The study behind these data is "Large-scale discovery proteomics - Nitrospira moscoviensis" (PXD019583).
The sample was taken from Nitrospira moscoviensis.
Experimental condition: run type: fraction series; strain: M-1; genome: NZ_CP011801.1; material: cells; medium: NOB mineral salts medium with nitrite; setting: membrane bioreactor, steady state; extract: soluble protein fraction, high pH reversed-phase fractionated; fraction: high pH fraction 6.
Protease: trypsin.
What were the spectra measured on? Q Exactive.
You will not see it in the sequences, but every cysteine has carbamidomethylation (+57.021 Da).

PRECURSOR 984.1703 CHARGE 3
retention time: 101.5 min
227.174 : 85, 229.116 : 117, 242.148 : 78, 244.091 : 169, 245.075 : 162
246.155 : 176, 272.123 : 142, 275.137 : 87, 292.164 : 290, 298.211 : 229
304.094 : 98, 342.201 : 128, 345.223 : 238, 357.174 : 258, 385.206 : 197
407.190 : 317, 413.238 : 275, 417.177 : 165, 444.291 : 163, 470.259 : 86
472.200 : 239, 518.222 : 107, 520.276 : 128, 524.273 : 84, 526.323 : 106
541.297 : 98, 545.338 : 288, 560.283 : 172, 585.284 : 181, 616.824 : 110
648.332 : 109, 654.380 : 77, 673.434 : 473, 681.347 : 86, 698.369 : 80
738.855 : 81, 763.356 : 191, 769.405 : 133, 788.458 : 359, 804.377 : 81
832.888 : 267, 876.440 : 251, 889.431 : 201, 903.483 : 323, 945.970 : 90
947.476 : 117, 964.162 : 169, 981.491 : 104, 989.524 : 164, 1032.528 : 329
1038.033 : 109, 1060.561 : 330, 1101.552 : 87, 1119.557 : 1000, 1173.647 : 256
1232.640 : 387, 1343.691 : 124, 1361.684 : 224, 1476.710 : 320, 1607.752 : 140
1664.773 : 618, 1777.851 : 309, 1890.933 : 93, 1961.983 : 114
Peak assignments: int(II) = 227.174; int(DL) = 229.116; int(LQ) = 242.148; int(QD) = 244.091; int(DE) = 245.075; y2 = 246.155; b2-NH3 = 275.137; b2 = 292.164; int(IIA) = 298.211; int(GMD) = 304.094; int(DII) = 342.201; y3 = 345.223; int(DLQ) = 357.174; b3 = 407.190; int(DIIA) = 413.238; int(LGMD) = 417.177; y4 = 444.291; int(LQDI) = 470.259; int(DLQD) = 472.200; b4 = 520.276; y5 = 545.338; y10^2+ = 560.283; y11^2+ = 616.824; b5 = 648.332; y6 = 673.434; y12^2+ = 681.347; y13^2+ = 738.855; b6 = 763.356; y7 = 788.458; y14^2+ = 804.377; y15^2+ = 832.888; b7 = 876.440; y16^2+ = 889.431; y8 = 903.483; y17^2+ = 945.970; y18^2+ = 981.491; b8 = 989.524; y9 = 1032.528; y19^2+ = 1038.033; b9 = 1060.561; y10-H2O = 1101.552; y10 = 1119.557; b10 = 1173.647; y11 = 1232.640; y12 = 1361.684; y13 = 1476.710; y14 = 1607.752; y15 = 1664.773; y16 = 1777.851; y17 = 1890.933; y18 = 1961.983
Rank 1: YKDLQDIIAILGMDELSEDDKTVVAR, probability 0.99
Molecular formula: C128H212N32O45S
Error: -3.9 ppm
Protein's organism: Nitrospira moscoviensis
Stretches of unproven order: Y1-K2, A25-R26